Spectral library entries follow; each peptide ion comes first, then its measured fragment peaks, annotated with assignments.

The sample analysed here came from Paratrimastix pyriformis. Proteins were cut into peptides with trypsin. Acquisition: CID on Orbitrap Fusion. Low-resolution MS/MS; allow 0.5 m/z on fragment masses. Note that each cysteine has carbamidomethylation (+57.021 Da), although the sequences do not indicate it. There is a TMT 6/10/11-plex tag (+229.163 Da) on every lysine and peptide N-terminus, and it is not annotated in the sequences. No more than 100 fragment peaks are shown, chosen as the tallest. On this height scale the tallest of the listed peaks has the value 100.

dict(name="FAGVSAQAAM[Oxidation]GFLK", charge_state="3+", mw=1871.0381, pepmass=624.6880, peaks=[(230.14,5),(247.21,6),(248.23,6),(308.44,7),(313.33,5),(373.12,5),(376.35,81,"y1"),(377.23,19),(381.65,4),(416.18,10),(420.65,4),(421.26,5),(434.10,4),(445.80,6),(448.37,5,"b2"),(456.27,12,"y6++"),(466.17,4),(471.28,4),(481.46,42,"b8++"),(489.45,56,"y2"),(490.49,12,"y2 iso1"),(491.59,9),(492.44,4),(517.00,46,"b9++"),(518.21,8),(520.14,4),(530.55,7),(535.89,6),(550.55,8),(555.87,4),(559.13,4),(562.42,4),(563.29,5),(564.56,4),(568.81,5),(576.08,5),(578.41,4),(581.39,20,"b10-H2O++"),(583.07,12),(587.28,5),(590.54,58,"b10++"),(592.27,9),(594.19,4),(597.55,11),(599.05,48),(604.09,43),(605.26,11),(607.30,13),(608.67,8),(610.72,6),(611.89,9),(612.80,16),(613.60,7),(615.32,26),(616.38,45),(618.75,11),(633.36,8),(636.46,15,"y3"),(637.59,6,"y3 iso1"),(640.54,4),(647.68,5),(668.40,6),(670.32,4),(675.09,6),(675.99,4),(678.31,17),(679.25,13),(683.32,4),(684.44,5),(691.48,7,"b5"),(692.62,100,"b12++"),(693.84,44),(704.00,5),(713.66,5),(736.15,6),(740.22,7),(748.99,75),(750.11,21),(762.40,7,"b6"),(763.43,10),(798.08,10),(798.86,6),(813.59,5),(816.38,11),(817.43,10),(822.27,4),(829.80,4),(836.08,28),(840.45,13,"y5"),(841.37,11),(890.51,11,"b7"),(891.46,6,"b7 iso1"),(893.38,4),(911.56,5,"y6"),(961.56,6,"b8"),(962.48,5),(1002.58,7),(1003.60,4),(1032.64,8,"b9"),(1033.60,6,"b9 iso1")])
Probability correct: 99%

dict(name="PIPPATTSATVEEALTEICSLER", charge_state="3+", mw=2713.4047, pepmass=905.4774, peaks=[(304.22,11,"y2"),(306.43,6),(330.26,7),(417.29,7,"y3"),(434.17,9),(434.86,6),(439.14,6),(440.22,53,"b2"),(441.33,9,"b2 iso1"),(504.24,36,"y4"),(555.08,6),(566.19,7),(574.98,25),(584.02,5),(587.20,18),(588.22,8),(590.79,5),(624.47,60,"b11-H2O++"),(633.44,9,"b11++"),(664.20,41,"y5"),(665.22,24),(675.34,5),(679.02,6),(697.66,5),(699.92,5),(759.17,6),(762.56,16,"b13++"),(765.62,9),(766.41,7),(777.27,43,"y6"),(778.29,21,"y6 iso1"),(787.27,8),(789.42,10),(798.13,100,"b14++"),(803.29,8),(805.01,5),(818.42,17),(824.16,6),(837.71,7),(840.35,9),(841.30,6),(854.33,22,"b15++"),(855.03,27),(857.23,6),(858.78,5),(873.77,7),(879.46,6,"a7"),(887.70,6),(888.58,9),(889.40,9),(890.36,5),(893.68,17),(894.49,9),(895.97,12),(956.51,7),(960.27,26),(961.09,73),(993.39,11),(996.40,5),(1007.47,28,"y8"),(1008.36,18,"y8 iso1"),(1008.99,7),(1017.35,12),(1026.57,71),(1027.75,6),(1039.94,8),(1055.38,6),(1060.33,5),(1061.22,7),(1065.57,6,"b9"),(1071.30,5),(1085.39,5),(1102.61,6),(1103.65,5),(1106.44,19,"b19++"),(1107.31,7),(1110.70,13),(1120.80,21),(1149.82,9,"b20++"),(1155.54,8),(1191.49,9,"y10"),(1197.74,39),(1201.75,5),(1206.84,5),(1223.69,9),(1224.59,7),(1245.43,10),(1246.52,11),(1263.45,14),(1264.44,8),(1265.80,10,"b11"),(1266.98,11),(1268.68,5),(1271.20,5),(1320.61,7,"y11"),(1351.63,6),(1352.66,7),(1376.72,6,"b12-H2O"),(1377.53,8),(1708.85,5)])
Probability correct: 99%

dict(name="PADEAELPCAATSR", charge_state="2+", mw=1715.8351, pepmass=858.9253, peaks=[(280.83,6),(365.00,8),(447.44,7),(456.99,71),(512.07,6),(513.16,55,"b3"),(540.97,63),(541.89,8),(542.64,8),(560.27,20),(561.31,12),(626.52,7),(629.26,14),(642.09,27,"b4"),(665.03,8,"y6"),(701.17,6),(706.12,8),(706.96,29),(713.25,17,"b5"),(714.22,29),(727.01,7),(729.13,9),(733.00,16),(744.41,12),(745.36,8),(747.27,7),(749.92,16),(762.17,35,"y7"),(763.12,14,"y7 iso1"),(769.84,6),(772.39,9),(773.09,11),(777.95,8),(778.89,25),(779.62,8),(781.49,7),(802.35,13),(805.18,7),(806.07,23),(807.80,6),(809.41,12),(810.22,11),(810.93,16),(813.14,10),(814.39,36,"a6"),(815.31,7),(817.89,10),(826.71,34),(827.39,39),(829.22,18),(832.51,7),(834.99,54),(835.97,24),(836.75,20),(838.14,8),(840.01,7),(841.05,27),(842.14,39,"b6"),(842.75,14),(843.42,8),(847.07,6),(848.47,13),(850.00,42,"p-H2O++"),(875.36,19,"y8"),(890.97,23),(891.80,9),(912.52,27),(913.58,27),(952.61,17),(955.45,51,"b7"),(975.74,18),(976.42,8),(1003.52,26),(1075.47,25,"y10"),(1080.39,12),(1081.11,10),(1081.90,7),(1089.28,8),(1125.28,12),(1126.13,6),(1132.45,9),(1168.19,100),(1186.51,12,"y11-H2O"),(1204.52,71,"y11"),(1205.20,13),(1205.96,11),(1251.97,83),(1252.73,59),(1254.02,11),(1255.88,9),(1273.54,10),(1319.57,12,"y12"),(1344.42,16),(1386.68,6),(1428.68,7),(1487.67,25),(1544.51,9),(1559.69,8),(1561.80,10),(1562.72,26)])
Probability correct: 99%

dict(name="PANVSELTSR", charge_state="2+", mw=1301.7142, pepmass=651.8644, peaks=[(230.21,22),(245.24,5),(262.13,2),(310.49,2),(326.35,1),(328.17,3),(332.18,4),(340.56,6),(345.22,2),(346.18,8,"y3-NH3"),(363.16,2,"y3"),(370.28,8,"a2"),(397.09,2),(398.27,12,"b2"),(405.13,4),(414.19,2),(415.26,2),(432.28,2),(441.59,1),(458.22,3,"y4-H2O"),(459.31,4,"y4-NH3"),(470.81,2),(476.23,52,"y4"),(477.09,2,"y4 iso1"),(481.52,2),(482.48,2),(484.24,2,"a3"),(498.35,2),(503.31,2),(512.16,24,"b3"),(512.98,2,"b3 iso1"),(521.19,9),(555.56,4),(573.01,1),(583.38,7,"a4"),(594.48,2),(598.11,1),(603.57,1),(605.60,7),(610.64,3),(611.42,28,"b4"),(619.00,2),(619.65,2),(620.98,5),(624.57,2),(625.42,5),(627.89,2),(628.84,3),(629.83,28),(630.85,12),(633.50,5),(634.39,5),(636.59,13),(642.95,100,"p-H2O++"),(644.38,2),(674.25,2,"y6-H2O"),(680.33,4,"b5-H2O"),(692.22,19,"y6"),(698.36,13,"b5"),(699.29,2,"b5 iso1"),(729.80,2),(773.53,2),(791.33,10,"y7"),(799.21,4),(799.83,3),(809.30,7,"b6-H2O"),(827.30,74,"b6"),(828.31,4,"b6 iso1"),(828.94,2),(888.21,3),(889.27,1),(898.54,2),(905.48,21,"y8"),(912.54,2),(915.19,2),(940.53,32,"b7"),(941.94,2),(958.37,3,"y9-H2O"),(976.47,11,"y9"),(997.50,3),(1023.62,3,"b8-H2O"),(1041.57,15,"b8"),(1055.47,2),(1073.56,59),(1074.50,2),(1075.15,2),(1084.08,2),(1100.62,2,"a9"),(1110.64,8,"b9-H2O"),(1126.50,2),(1127.53,8),(1128.67,14,"b9"),(1130.50,5),(1144.64,47),(1145.59,47),(1146.54,12),(1147.59,11),(1148.70,29),(1150.30,1),(1174.85,1)])
Probability correct: 99%

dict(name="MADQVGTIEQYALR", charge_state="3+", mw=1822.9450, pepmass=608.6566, peaks=[(175.13,9,"y1"),(225.21,10),(242.15,8),(243.21,8),(248.21,7),(288.25,23,"y2"),(316.28,8),(338.23,6),(343.26,11),(359.27,18,"y3"),(360.18,6,"y3 iso1"),(371.24,17),(371.93,5),(387.90,14),(401.38,5),(407.46,6),(416.44,18),(446.89,6,"y7++"),(453.00,5),(458.06,15),(466.88,24,"b7++"),(473.49,11),(484.22,9),(485.51,8),(497.25,7,"y8++"),(498.09,5),(500.46,23),(506.65,12),(514.45,100,"b8-H2O++"),(515.46,6),(517.01,43),(522.30,33,"y4"),(523.34,33),(524.55,22),(526.07,17,"y9++"),(528.44,5),(538.30,7),(542.31,15),(547.19,10,"b3"),(554.67,6),(560.16,66),(565.82,13),(566.50,12),(570.74,20),(576.81,5),(578.68,20),(579.41,7),(587.62,15),(588.43,30),(589.37,9),(590.84,7),(596.96,71),(599.96,12),(602.75,85,"p-H2O+++"),(631.29,8),(642.49,7),(643.19,8),(650.24,19,"y5"),(651.48,19),(662.95,5),(671.33,95),(673.05,5),(675.25,35,"b4"),(676.32,12,"b4 iso1"),(677.26,5),(685.41,12),(686.53,7),(688.24,18),(689.29,15),(724.68,9),(727.96,42),(733.58,53,"b11++"),(742.33,11),(746.93,11),(759.46,9),(760.32,8),(761.37,10,"y6-H2O"),(768.55,25),(769.26,44,"b12++"),(774.65,37),(779.34,66,"y6"),(780.45,39,"y6 iso1"),(783.43,7),(792.09,27),(817.57,5),(825.17,6),(826.03,25),(831.16,5),(892.46,9,"y7"),(893.46,5,"y7 iso1"),(914.38,9),(915.43,7),(932.42,10,"b7"),(933.38,7,"b7 iso1"),(1032.64,16),(1033.64,14),(1045.48,7,"b8"),(1050.60,10,"y9"),(1051.63,5,"y9 iso1"),(1140.73,6)])
Probability correct: 99%